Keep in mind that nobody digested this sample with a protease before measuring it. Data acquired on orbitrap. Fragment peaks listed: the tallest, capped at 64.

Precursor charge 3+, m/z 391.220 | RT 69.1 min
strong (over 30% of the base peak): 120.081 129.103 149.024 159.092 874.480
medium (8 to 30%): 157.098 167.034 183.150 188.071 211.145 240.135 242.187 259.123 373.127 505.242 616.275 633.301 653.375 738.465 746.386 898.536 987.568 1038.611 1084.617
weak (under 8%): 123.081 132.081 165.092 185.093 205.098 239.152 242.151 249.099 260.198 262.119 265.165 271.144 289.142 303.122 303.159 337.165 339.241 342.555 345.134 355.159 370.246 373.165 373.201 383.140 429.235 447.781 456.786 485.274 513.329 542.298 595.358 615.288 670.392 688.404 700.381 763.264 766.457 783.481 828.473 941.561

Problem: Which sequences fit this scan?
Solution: {"SPLKIQKDGW": "99%"}

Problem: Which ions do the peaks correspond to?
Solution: a2 at 157.098; imm(W) at 159.092; b2 at 185.093; y1 at 205.098; y2 at 262.119; internal PLK at 339.241; internal KIQ at 370.246; y7-NH3++ at 429.235; internal IQKD at 485.274; y4 at 505.242; y5-H2O at 615.288; y5-NH3 at 616.275; y5 at 633.301; y6 at 746.386; y7 at 874.480; y8 at 987.568; y9 at 1084.617

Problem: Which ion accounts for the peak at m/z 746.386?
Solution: The peak at m/z 746.386 is the ion y6, which here means the last 6 residues (IQKDGW), charge 1+.

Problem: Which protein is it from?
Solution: Pleckstrin homology domain-containing family G member 1 (PLEKHG1, Q9ULL1), residues 1050 to 1059.